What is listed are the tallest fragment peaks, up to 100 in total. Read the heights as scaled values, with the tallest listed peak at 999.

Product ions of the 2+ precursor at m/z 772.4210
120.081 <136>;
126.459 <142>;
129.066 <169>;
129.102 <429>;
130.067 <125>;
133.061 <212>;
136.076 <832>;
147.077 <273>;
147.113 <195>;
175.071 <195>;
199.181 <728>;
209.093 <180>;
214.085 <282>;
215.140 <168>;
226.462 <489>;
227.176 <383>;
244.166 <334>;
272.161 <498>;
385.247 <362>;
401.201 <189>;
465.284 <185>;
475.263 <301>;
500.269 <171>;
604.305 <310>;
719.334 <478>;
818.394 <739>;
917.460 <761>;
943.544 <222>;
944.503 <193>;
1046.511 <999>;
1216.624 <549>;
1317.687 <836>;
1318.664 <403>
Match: LITGIEVVDEATQR - 0.99
Elemental formula: C66H114N18O24
Monoisotopic mass: 1542.8253 Da
Precursor mass error: +1.4 ppm
Order not fixed by the main ion series: A11-R14
Peak labels:
475.263,y4
604.305,y5 +E
719.334,y6 +D
818.394,y7 +V
917.460,y8 +V
1046.511,y9 +E
1216.624,y11 +GI
1317.687,y12 +T
227.176,b2 +LI
385.247,b4 +TG
199.181,a2
215.140,int. IT
272.161,int. ITG
401.201,int. TGIE

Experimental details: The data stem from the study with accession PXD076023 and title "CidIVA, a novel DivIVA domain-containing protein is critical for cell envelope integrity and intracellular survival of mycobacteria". The sample: organism: Mycobacterium smegmatis; material: cell lysate immunoprecipitate; treatment: anti-FLAG pull-down; time: 12 h growth. Digestion enzyme: trypsin. Fragmentation was carried out by HCD, with orbitrap as the instrument.